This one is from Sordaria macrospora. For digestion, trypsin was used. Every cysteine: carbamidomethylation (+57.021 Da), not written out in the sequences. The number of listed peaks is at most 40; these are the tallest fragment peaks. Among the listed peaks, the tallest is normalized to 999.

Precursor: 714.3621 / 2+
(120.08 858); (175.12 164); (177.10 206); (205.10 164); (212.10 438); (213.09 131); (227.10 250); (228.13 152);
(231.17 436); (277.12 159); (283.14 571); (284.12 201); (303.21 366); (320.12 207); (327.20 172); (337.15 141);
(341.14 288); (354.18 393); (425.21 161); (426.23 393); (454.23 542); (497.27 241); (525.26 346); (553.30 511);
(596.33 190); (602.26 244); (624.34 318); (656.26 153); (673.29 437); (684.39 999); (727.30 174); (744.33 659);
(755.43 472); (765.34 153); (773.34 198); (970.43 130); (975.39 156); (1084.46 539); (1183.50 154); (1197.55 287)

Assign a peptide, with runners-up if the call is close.
GFDPNAAAPEGGLVL [confident]

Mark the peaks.
120.08 imm(F)
177.10 a2
205.10 b2
212.10 PN internal
213.09 DP internal
227.10 PE internal
228.13 GGL internal
231.17 y2
283.14 PNA internal
284.12 PEG internal
320.12 b3
327.20 GGLV internal
341.14 PEGG internal
354.18 PNAA internal
425.21 PNAAA internal
454.23 PEGGL internal
553.30 PEGGLV internal
602.26 b6
656.26 b7-17
673.29 b7
684.39 y7
727.30 b8-17
744.33 b8
755.43 y8
970.43 b10
1084.46 b12
1197.55 b13